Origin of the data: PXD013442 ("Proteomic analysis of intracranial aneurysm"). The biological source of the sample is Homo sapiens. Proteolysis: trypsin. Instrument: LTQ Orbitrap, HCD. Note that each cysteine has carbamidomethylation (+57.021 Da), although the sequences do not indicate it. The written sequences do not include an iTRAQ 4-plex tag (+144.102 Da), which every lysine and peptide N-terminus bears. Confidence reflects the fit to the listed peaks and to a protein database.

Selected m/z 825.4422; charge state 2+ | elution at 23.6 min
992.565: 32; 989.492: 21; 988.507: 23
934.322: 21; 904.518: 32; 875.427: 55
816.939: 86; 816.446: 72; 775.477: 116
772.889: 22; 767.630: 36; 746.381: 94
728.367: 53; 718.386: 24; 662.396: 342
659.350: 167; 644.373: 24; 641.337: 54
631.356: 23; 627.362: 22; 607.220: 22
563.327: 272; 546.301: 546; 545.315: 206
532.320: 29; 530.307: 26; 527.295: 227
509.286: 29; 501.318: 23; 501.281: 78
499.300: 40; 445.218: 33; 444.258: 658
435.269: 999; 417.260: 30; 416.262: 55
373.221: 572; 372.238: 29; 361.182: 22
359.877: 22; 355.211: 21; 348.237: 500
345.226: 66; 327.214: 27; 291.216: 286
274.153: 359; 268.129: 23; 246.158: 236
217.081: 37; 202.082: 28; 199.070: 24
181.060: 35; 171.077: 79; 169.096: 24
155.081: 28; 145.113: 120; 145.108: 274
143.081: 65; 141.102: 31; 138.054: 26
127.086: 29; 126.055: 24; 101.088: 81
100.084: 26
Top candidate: EVATNSELVQSGK (probable)
Modified residues: only the fixed ones | Chemical formula: C64[13C]6H120N18[15N]2O25 | Matched intensity: 85% | Cleavages seen: 11 of 12 | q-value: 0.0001 | Observed mass: 1648.870 Da
Ions assigned: 145.108 is tag ion; 199.070 is int SE-H2O; 202.082 is int NS; 217.081 is int SE; 246.158 is a1; 274.153 is b1; 291.216 is y1; 345.226 is a2; 348.237 is y2; 355.211 is b2-H2O; 373.221 is b2; 416.262 is a3; 417.260 is y3-H2O; 435.269 is y3; 444.258 is b3; 527.295 is b4-H2O; 545.315 is y4-H2O; 546.301 is y4-NH3; 563.327 is y4; 631.356 is a5; 641.337 is b5-H2O; 659.350 is b5; 662.396 is y5; 718.386 is a6; 728.367 is b6-H2O; 746.381 is b6; 775.477 is y6; 816.446 is prec-H2O 2+; 816.939 is prec-NH3 2+; 875.427 is b7; 904.518 is y7; 988.507 is b8